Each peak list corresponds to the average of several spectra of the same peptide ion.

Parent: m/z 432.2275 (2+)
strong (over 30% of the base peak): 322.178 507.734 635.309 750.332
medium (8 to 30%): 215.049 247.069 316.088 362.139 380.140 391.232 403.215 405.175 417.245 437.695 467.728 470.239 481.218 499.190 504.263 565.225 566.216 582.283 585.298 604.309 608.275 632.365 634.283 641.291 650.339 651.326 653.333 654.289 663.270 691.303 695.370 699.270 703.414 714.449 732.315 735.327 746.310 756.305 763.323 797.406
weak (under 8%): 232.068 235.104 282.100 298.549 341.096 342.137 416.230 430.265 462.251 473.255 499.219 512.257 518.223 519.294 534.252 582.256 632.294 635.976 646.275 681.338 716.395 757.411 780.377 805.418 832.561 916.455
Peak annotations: 391.23: y3 +MLK; 519.29: y4 +Q; 632.37: y5 +L; 703.41: y6 +A; 232.07: b2 +C(cam)A
Putative peptide: C(cam)ALQMLK
Estimated confidence: 90%
Chemical formula: C36H66N10O10S2
Calculated mass: 862.4405 Da

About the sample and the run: The sample material stems from Zea mays. Ions fragmented via CID.